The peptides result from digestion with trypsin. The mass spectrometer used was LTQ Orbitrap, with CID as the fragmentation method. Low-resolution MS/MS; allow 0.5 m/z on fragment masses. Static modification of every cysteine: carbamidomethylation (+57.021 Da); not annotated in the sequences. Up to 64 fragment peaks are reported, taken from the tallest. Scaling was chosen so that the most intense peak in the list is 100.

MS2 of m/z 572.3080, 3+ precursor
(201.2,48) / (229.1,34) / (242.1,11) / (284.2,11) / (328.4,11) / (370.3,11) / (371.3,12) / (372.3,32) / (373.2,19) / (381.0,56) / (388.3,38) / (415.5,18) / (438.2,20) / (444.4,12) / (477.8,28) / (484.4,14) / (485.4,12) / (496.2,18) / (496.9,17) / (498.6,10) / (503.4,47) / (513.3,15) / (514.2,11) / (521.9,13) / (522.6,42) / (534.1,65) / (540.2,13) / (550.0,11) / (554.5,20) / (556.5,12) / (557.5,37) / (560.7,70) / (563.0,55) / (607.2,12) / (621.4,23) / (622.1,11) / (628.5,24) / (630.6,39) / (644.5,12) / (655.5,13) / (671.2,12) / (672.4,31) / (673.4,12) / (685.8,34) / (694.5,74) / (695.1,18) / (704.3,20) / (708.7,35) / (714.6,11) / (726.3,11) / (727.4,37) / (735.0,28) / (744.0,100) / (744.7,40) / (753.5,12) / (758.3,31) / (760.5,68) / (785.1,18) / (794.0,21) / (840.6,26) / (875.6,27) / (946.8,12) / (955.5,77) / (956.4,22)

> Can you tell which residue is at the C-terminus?
Lysine (K)

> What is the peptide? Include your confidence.
DLVKESPADWADLKK - 99%

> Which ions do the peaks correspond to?
ion	m/z
a2	201.2
b2	229.1
y3-18	370.3
y3-17	371.3
y6^2+	381.0
y3	388.3
y4	503.4
y9^2+	522.6
y14^3+	534.1
y11^2+	630.6
b12-18^2+ or b6-17	655.5
b6	672.4
b6 isotope	673.4
y12^2+	694.5
y13^2+	744.0
y6	760.5
b14^2+	785.1
y7	875.6
b9	955.5
b9 isotope	956.4